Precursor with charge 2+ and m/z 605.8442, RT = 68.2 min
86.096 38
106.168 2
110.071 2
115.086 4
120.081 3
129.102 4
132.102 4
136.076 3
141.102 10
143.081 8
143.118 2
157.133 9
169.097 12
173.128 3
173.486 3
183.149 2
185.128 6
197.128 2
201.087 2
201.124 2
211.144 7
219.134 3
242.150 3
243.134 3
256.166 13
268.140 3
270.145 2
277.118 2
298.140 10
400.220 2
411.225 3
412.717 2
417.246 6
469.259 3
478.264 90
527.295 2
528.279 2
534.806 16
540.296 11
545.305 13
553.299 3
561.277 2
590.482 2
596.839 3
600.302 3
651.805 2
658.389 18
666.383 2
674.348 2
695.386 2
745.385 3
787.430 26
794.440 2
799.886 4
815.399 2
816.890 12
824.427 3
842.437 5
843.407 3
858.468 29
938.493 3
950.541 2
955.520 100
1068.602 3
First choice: AALPAELQREL, probability 99%
PTMs: none
Molecular formula: C53H91N15O17
Calculated monoisotopic mass: 1209.6717 Da
Matched intensity: 86%
Bond coverage: 9 of 10
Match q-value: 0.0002
Species: Homo sapiens
Neutral mass: 1209.674 Da
Order taken from the database: none
Fragment ions: Imm-L/I = 86.096, a2 = 115.086, y1 = 132.102, int(PA-CO) = 141.102, b2 = 143.081, int(AL-CO) = 157.133, int(PA) = 169.097, int(LP-CO) = 183.149, int(AL) = 185.128, int(AE) = 201.087, int(LP) = 211.144, int(LQ) = 242.150, y2-H2O = 243.134, b3 = 256.166, int(PAE) = 298.140, y3-NH3 = 400.220, int(LPAE) = 411.225, y3 = 417.246, y8-H2O²⁺ = 469.259, y8²⁺ = 478.264, y4-H2O = 527.295, y4-NH3 = 528.279, y9²⁺ = 534.806, b10²⁺ = 540.296, y4 = 545.305, b6 = 553.299, parent-H2O²⁺ = 596.839, y5 = 658.389, b7 = 666.383, int(PAELQR) = 695.386, y6 = 787.430, b8 = 794.440, y7 = 858.468, y8-NH3 = 938.493, b9 = 950.541, y8 = 955.520, y9 = 1068.602

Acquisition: The material is from Homo sapiens. Protease treatment was omitted before the peptides were measured. The fragmentation method was HCD, and the measurements were made on Orbitrap Fusion.